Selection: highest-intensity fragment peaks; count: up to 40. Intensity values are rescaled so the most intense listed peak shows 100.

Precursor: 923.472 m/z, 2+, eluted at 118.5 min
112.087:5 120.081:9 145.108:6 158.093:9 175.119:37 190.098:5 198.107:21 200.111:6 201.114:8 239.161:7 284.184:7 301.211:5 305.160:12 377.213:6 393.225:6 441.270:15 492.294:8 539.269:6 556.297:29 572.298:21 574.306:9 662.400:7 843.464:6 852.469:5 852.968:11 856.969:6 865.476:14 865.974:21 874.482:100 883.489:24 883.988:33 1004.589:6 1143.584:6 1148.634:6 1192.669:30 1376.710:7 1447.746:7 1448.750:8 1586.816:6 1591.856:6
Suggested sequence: [+144.1021]-RAS[+79.9663]DTSLTQGIVAFR (0.95)
Calculated mass: 1844.9268 Da
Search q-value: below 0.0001
Precursor neutral mass: 1844.929 Da
Order not shown by the fragments: A2-D4, T5-S6, L7-Q9, G10-I11, A13-F14
Peak identities: 175.119 y1, 393.225 y3, 492.294 y4, 662.400 y6, 1004.589 y9, 1192.669 y11, 301.211 b1, 158.093 y1-NH3, 305.160 y2-NH3, 1376.710 y13-H3PO4, 1447.746 y14-H3PO4, 441.270 b3-H3PO4, 556.297 b4-H3PO4, 1143.584 b10-H3PO4, 572.298 b10-H3PO4 2+, 874.482 parent-H3PO4 2+, 112.087 imm R-NH3, 120.081 imm F, 145.108 whole tag, 1448.750 y14-H3PO4 isotope

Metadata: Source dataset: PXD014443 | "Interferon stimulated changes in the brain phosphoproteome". Sample organism: Mus musculus. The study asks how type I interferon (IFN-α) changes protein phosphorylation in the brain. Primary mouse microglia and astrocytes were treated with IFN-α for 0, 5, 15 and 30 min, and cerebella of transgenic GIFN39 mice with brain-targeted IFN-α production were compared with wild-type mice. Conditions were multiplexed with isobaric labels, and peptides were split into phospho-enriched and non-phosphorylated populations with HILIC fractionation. The digest was prepared with trypsin. Source instrument: Q Exactive.